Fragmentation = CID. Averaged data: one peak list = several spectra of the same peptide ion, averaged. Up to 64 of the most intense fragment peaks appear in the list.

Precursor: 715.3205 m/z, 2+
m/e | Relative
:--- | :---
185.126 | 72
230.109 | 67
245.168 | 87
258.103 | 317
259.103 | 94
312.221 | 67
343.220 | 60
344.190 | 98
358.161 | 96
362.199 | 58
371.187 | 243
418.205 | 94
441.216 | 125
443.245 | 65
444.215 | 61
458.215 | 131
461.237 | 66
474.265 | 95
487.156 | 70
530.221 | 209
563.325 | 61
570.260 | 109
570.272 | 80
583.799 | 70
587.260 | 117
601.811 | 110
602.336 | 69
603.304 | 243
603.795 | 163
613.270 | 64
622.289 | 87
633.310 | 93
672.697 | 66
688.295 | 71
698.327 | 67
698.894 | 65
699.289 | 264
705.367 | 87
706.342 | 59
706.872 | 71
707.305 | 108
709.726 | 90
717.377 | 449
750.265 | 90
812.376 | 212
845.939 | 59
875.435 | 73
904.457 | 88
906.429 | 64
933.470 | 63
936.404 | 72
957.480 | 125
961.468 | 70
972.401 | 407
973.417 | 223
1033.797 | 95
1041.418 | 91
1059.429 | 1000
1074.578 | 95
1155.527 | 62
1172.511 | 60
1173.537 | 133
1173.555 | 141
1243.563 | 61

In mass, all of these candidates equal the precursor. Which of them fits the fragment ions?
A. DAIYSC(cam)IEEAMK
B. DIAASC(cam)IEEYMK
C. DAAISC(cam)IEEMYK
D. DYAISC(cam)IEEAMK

C - DAAISC(cam)IEEMYK.

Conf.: very high
Annotation: y8+ (1059.429), y7+ (972.401), b3+ (258.103), y5+ (699.289), b4+ (371.187), y7+ 13C (973.417), y6+ (812.376), y8++ (530.221), b5+ (458.215), y3+ (441.216), y4+ (570.260), b3+ 13C (259.103), y8-H2O+ (1041.418), y10++ (622.289), int. AI (185.126), a3+ (230.109), y10-H2O++ (613.270), y10+ (1243.563), y9+ (1172.511)